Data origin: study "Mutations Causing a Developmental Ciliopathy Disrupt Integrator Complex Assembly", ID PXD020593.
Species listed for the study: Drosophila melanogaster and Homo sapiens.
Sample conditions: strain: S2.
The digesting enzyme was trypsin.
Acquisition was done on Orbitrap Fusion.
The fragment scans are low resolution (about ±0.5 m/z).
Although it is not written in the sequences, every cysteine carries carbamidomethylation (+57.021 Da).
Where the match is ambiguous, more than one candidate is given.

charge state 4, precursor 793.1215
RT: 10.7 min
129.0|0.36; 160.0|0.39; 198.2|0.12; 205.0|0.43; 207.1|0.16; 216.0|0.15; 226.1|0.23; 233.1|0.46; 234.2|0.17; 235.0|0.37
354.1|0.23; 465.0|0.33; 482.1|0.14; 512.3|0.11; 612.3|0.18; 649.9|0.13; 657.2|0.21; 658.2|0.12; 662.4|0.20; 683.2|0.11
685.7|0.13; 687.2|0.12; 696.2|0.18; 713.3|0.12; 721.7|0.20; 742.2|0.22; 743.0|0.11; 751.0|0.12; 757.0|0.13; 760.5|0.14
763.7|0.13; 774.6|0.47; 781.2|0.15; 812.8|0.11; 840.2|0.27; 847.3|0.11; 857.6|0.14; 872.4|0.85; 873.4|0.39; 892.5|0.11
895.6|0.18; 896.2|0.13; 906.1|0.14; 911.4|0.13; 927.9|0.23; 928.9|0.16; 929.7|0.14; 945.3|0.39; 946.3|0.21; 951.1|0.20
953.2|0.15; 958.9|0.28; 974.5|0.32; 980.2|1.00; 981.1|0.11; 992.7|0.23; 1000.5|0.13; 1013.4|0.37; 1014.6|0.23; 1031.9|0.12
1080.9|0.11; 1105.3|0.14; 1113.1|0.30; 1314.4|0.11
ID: MTSGSKPQQPQQQPVPHPSASNSSASGM[Oxidation]SSK
Conf.: 0.90
Elemental formula: C128H209N41O49S2
Calculated monoisotopic mass: 3168.4564 Da
Error: +0.1 ppm
Bond coverage: 10 of 30
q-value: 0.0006
Observed mass: 3168.457 Da
Peak identities: 235.0 = y(4) 2+, 612.3 = y(6) +SG, 683.2 = y(7) +A, 857.6 = y(9) +SS, 774.6 = y(16) 2+, 872.4 = y(18) 2+ +PV, 1000.5 = y(20) 2+ +QQ, 1113.1 = y(22) 2+ +PQ, 980.2 = y(29) 3+, 233.1 = b(2) +MT, 945.3 = b(9), 649.9 = b(12) 2+ +PQQ, 129.0 = y(1)-H2O, 205.0 = a(2), 946.3 = b(9) isotope